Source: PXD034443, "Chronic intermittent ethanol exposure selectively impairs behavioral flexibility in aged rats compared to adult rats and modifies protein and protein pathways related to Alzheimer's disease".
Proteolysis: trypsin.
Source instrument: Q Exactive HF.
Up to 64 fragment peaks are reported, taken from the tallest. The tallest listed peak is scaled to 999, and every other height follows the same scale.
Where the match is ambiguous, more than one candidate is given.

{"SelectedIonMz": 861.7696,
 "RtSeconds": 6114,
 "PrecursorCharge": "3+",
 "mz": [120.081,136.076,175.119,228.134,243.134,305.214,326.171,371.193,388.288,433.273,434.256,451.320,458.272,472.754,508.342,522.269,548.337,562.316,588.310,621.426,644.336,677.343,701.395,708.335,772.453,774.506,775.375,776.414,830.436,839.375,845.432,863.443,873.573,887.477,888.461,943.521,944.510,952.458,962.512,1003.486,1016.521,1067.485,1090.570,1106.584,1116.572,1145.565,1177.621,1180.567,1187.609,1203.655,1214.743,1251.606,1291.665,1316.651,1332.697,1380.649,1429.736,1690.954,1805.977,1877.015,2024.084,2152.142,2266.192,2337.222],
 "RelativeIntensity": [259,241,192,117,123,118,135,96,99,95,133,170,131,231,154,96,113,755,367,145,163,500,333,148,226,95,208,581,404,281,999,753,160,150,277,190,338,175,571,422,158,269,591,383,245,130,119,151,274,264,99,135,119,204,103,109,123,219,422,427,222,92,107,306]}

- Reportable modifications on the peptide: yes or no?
  Yes. The peptide carries the following: a TMTpro tag on the N-terminus and oxidation on M17.

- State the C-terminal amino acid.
  Arginine (R).

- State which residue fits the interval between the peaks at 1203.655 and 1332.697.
  The gap is 129.042, which matches glutamate (E), residue mass 129.043.

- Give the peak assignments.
  y1 (175.119), y4 (522.269), y6 (708.335), y7 (839.375), y8 (952.458), y9 (1067.485), y10 (1180.567), y11 (1251.606), y12 (1380.649), b1 (433.273), b2 (562.316), b3 (677.343), b4 (776.414), b5 (863.443), b6 (962.512), b7 (1090.570), b8 (1203.655), b9 (1332.697), y4-CH4SO (458.272), y6-CH4SO (644.336), y7-CH4SO (775.375), y8-CH4SO (888.461), y9-CH4SO (1003.486), y10-CH4SO (1116.572), y11-CH4SO (1187.609), y12-CH4SO (1316.651), y13-CH4SO (1429.736), b5-H2O (845.432), internal-VQ (228.134), internal-LE (243.134), internal-QLE (371.193), tag ion (305.214)

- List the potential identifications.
  1. (tmtpro)-QEDVSVQLEALDIMADM(ox)LSR [0.99]

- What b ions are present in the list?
  b1, b2, b3, b4, b5, b6, b7, b8 and b9.

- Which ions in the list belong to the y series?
  y1, y4, y6, y7, y8, y9, y10, y11 and y12.